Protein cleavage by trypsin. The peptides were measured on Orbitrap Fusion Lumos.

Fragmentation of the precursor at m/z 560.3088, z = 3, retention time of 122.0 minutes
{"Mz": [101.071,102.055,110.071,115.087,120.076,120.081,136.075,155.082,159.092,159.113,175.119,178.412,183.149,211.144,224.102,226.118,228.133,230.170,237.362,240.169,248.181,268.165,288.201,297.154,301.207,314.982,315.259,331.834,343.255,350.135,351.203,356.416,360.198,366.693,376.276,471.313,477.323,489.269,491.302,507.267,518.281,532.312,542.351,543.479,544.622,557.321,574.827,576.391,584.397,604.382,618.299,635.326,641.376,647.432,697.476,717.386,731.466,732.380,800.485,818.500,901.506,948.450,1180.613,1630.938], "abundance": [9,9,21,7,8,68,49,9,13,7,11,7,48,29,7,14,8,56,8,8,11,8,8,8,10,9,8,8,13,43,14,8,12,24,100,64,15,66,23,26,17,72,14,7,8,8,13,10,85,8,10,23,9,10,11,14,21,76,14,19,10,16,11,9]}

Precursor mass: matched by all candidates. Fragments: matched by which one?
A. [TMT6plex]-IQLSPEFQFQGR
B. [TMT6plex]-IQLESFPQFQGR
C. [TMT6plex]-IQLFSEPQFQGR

[TMT6plex]-IQLFSEPQFQGR (C).

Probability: 99%
What each peak is: 101.071 is imm. Q, 102.055 is imm. E, 120.081 is imm. F, 175.119 is y1, 230.170 is cleaved tag, 315.259 is a1, 343.255 is b1, 360.198 is y3, 366.693 is y6^2, 471.313 is b2, 507.267 is y4, 584.397 is b3, 618.299 is y5-17, 635.326 is y5, 731.466 is b4, 732.380 is y6, 800.485 is b5-18, 818.500 is b5, 948.450 is y8